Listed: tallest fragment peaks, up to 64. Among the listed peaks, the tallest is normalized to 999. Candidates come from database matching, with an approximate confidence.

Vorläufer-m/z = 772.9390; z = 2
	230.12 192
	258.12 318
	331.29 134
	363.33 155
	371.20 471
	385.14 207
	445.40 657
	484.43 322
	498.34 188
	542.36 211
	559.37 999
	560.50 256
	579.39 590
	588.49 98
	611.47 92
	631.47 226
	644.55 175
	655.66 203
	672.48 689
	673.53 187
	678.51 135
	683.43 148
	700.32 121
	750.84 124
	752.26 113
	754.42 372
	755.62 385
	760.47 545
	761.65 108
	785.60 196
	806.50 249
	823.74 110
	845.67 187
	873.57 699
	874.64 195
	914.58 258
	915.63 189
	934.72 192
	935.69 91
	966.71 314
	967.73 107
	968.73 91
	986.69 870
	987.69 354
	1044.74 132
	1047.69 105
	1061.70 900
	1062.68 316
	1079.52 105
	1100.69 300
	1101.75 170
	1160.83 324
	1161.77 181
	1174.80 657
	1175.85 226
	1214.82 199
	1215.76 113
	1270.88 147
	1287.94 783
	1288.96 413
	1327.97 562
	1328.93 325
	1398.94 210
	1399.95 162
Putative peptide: (+57.02)-TVLIM(+15.99)ELINNIAK - 75%; alternatively anything else - 25%
Annotation: 331.29 [y3] | 445.40 [y4] | 559.37 [y5] | 672.48 [y6] | 785.60 [y7] | 914.58 [y8] | 1061.70 [y9] | 1174.80 [y10] | 1287.94 [y11] | 644.55 [y11++] | 258.12 [b2] | 371.20 [b3] | 484.43 [b4] | 631.47 [b5] | 760.47 [b6] | 873.57 [b7] | 986.69 [b8] | 1100.69 [b9] | 1214.82 [b10] | 1398.94 [b12] | 542.36 [y5-NH3] | 230.12 [a2] | 560.50 [y5 isotope] | 673.53 [y6 isotope] | 761.65 [b6 isotope] | 874.64 [b7 isotope] | 915.63 [y8 isotope] | 987.69 [b8 isotope] | 1062.68 [y9 isotope] | 1101.75 [b9 isotope] | 1175.85 [y10 isotope] | 1215.76 [b10 isotope] | 1288.96 [y11 isotope] | 1399.95 [b12 isotope]

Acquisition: The sample analysed here came from Populus tremula x Populus alba. Sample conditions: strain: INRA 717-1B4; material: leaf; extract: chitin bead affinity pull-down, SDS-PAGE gel slice in-gel tryptic digest. The protein sample was treated with trypsin for digestion. Spectrometer: LTQ Orbitrap Velos. Fragment m/z values are accurate only to about 0.5.